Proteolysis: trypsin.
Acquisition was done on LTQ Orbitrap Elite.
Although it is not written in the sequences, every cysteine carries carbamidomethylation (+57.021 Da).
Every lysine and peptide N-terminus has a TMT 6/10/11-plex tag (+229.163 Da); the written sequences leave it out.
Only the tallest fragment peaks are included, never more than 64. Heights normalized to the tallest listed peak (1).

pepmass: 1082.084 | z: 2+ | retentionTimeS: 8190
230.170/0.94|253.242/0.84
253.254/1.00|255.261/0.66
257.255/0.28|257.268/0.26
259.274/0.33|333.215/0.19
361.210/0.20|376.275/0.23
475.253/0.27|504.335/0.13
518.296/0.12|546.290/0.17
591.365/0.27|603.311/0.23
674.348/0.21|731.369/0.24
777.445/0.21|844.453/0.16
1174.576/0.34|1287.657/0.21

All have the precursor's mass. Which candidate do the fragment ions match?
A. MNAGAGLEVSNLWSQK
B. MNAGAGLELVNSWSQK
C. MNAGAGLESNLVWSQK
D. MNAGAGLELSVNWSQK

Chosen: C (MNAGAGLESNLVWSQK). b and y ions matched: 11 for A, 11 for B, 13 for C and 11 for D.

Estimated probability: 99%
Peaks accounted for:
ion	m/z
intact tag	230.170
a1	333.215
b1	361.210
y1	376.275
b2	475.253
y2	504.335
a3	518.296
b3	546.290
y3	591.365
b4	603.311
b5	674.348
b6	731.369
y4	777.445
b7	844.453
b10	1174.576
b11	1287.657